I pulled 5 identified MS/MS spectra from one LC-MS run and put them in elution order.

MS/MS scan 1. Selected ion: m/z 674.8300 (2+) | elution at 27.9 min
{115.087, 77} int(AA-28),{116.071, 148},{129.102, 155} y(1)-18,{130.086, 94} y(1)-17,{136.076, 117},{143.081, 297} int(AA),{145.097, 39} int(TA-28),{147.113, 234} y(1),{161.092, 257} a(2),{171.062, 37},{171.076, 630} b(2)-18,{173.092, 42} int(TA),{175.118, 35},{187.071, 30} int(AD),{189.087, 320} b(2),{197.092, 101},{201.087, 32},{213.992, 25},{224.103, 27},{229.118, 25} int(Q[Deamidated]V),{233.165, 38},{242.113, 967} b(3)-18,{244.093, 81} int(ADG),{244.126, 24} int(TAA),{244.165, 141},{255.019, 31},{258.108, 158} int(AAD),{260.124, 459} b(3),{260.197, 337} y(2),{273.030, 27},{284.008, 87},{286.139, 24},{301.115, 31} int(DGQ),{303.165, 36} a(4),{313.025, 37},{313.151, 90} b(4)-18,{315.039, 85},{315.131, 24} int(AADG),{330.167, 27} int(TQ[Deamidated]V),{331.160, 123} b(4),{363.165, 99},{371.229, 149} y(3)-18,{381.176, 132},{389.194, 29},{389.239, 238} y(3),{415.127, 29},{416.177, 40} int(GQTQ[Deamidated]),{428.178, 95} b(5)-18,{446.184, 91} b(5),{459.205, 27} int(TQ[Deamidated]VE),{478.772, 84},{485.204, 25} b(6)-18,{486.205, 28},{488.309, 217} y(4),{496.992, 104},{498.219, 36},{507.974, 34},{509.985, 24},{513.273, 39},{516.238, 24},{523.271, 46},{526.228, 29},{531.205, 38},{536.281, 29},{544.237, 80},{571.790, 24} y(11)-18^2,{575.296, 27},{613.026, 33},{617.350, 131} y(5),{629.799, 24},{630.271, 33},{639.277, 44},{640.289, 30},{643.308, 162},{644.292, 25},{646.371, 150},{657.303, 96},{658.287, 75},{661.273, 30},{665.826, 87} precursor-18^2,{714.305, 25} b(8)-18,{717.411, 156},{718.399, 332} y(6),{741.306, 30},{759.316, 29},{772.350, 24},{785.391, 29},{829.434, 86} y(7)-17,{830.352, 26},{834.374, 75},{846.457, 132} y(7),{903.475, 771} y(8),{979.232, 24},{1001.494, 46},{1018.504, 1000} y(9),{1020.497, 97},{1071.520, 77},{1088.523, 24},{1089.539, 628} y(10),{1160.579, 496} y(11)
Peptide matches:
1) STAADGQTQ[Deamidated]VEIK - 99%
Modifications: deamidation on Q9; Calculated mass: 1347.6518 Da; Protein's organism: Homo sapiens; Stretches of unproven order: S1-T2

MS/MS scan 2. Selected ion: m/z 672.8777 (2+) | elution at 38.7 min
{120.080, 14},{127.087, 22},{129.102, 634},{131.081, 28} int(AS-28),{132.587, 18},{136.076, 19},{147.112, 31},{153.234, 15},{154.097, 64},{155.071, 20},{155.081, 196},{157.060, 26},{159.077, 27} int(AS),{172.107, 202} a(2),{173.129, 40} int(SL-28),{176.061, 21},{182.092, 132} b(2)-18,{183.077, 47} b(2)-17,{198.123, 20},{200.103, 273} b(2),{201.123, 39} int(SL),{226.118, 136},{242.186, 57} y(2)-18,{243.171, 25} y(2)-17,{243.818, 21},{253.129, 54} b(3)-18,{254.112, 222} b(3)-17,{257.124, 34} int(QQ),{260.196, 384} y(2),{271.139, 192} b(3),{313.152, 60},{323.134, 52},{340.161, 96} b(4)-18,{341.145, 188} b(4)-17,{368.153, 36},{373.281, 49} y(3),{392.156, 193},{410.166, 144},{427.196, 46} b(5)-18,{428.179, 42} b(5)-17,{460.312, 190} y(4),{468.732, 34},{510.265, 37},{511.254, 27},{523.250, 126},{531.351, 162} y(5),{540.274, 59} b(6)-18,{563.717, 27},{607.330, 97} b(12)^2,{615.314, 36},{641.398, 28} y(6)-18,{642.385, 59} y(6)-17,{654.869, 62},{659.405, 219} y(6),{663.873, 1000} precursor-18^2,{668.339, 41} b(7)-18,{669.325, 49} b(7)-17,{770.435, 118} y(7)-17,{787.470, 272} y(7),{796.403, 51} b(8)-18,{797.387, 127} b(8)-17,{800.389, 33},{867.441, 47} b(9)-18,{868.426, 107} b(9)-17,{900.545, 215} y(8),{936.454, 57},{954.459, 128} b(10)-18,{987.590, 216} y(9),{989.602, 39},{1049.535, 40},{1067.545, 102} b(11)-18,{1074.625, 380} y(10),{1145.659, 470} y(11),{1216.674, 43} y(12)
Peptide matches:
1) QAASSLQQASLKL - 99%
Modifications: none; Calculated mass: 1343.7409 Da; Protein's organism: Homo sapiens; Stretches of unproven order: none

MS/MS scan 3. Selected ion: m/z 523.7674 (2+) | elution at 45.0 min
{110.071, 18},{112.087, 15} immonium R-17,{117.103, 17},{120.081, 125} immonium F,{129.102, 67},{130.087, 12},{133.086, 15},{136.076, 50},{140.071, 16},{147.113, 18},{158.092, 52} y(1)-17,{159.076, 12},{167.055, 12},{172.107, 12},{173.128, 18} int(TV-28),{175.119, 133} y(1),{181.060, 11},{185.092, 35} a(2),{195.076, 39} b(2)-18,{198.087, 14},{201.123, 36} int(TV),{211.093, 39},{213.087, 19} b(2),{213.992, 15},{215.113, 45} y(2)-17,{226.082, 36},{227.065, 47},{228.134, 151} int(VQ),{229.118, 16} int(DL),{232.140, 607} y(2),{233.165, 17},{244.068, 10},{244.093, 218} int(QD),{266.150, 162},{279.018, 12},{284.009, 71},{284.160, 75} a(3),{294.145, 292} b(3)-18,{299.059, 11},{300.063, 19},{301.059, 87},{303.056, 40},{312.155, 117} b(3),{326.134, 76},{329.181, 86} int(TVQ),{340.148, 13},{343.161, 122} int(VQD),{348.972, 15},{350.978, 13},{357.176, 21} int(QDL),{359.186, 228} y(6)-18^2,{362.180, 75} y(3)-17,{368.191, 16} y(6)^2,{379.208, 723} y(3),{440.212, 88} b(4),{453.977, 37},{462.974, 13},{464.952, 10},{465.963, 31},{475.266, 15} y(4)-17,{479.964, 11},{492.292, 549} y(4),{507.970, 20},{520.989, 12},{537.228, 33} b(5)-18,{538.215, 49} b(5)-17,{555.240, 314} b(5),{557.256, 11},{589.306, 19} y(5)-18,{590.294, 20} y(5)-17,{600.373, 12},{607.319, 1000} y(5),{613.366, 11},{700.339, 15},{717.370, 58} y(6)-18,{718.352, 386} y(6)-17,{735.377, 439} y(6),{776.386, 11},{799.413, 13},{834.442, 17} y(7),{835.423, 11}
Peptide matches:
1) [Gln->pyro-Glu]-QTVQDLFGR - 99%
Modifications: cyclisation to pyroglutamate on the N-terminus; Calculated mass: 1045.5193 Da; Protein's organism: Homo sapiens; Stretches of unproven order: Q1-T2

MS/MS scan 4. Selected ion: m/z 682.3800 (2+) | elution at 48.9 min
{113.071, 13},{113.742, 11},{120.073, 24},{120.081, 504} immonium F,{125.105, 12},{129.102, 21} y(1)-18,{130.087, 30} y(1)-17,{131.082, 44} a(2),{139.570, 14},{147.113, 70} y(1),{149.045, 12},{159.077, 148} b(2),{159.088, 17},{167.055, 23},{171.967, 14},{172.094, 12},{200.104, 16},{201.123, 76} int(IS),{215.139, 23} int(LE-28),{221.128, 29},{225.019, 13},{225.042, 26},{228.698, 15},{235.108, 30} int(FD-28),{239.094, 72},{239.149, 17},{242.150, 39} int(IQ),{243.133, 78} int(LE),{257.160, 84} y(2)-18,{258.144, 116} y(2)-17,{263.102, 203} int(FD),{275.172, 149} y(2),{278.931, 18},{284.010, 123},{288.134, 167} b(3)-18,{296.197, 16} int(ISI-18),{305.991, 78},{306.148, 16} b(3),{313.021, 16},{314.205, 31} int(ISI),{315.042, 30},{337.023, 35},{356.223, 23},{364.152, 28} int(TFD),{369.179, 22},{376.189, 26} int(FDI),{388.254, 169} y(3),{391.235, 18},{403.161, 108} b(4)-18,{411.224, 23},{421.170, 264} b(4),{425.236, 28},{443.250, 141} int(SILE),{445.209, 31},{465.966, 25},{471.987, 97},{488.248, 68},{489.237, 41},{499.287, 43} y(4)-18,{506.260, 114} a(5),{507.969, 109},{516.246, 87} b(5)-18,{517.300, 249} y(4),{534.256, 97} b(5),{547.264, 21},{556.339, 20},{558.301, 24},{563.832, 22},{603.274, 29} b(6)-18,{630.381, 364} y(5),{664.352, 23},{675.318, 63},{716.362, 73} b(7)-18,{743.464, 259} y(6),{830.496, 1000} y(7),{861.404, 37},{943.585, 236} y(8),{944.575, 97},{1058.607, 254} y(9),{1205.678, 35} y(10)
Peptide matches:
1) GTFDISILEIQK - 99%
Modifications: none; Calculated mass: 1362.7395 Da; Protein's organism: Homo sapiens; Stretches of unproven order: G1-T2

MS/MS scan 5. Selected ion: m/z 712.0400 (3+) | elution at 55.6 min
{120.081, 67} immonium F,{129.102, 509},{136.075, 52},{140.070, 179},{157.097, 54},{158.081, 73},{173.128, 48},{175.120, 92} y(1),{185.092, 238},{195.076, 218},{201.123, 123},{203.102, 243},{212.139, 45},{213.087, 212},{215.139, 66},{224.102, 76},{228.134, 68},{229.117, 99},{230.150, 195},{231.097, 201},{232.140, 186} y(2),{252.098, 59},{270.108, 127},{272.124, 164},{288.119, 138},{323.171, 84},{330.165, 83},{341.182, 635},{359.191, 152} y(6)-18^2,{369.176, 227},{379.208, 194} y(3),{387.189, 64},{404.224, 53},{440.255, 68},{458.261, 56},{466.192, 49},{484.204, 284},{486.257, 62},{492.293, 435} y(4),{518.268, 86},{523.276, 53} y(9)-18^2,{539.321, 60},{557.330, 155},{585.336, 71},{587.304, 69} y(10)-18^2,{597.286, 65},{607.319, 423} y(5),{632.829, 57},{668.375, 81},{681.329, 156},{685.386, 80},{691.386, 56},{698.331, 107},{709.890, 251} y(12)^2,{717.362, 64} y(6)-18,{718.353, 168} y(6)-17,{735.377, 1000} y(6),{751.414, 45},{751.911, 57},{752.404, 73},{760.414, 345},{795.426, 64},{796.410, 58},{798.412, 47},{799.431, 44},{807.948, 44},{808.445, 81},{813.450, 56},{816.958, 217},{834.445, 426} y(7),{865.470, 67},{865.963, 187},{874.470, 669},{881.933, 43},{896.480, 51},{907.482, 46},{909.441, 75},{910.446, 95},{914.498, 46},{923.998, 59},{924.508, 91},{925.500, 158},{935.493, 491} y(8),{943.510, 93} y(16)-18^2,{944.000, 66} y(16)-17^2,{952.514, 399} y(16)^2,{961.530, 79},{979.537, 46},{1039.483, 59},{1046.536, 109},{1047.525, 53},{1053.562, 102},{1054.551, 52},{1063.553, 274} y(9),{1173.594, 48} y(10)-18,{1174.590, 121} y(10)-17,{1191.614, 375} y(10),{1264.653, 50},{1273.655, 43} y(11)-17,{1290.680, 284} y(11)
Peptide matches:
1) [Acetyl]-GMTRMPKVQQTVQDLFGR - 90%
Modifications: acetylation on the N-terminus; Calculated mass: 2133.0823 Da; Protein's organism: Homo sapiens; Stretches of unproven order: G1-M2, T3-P6

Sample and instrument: The sample was prepared from Homo sapiens. Note that fragmentation was by HCD.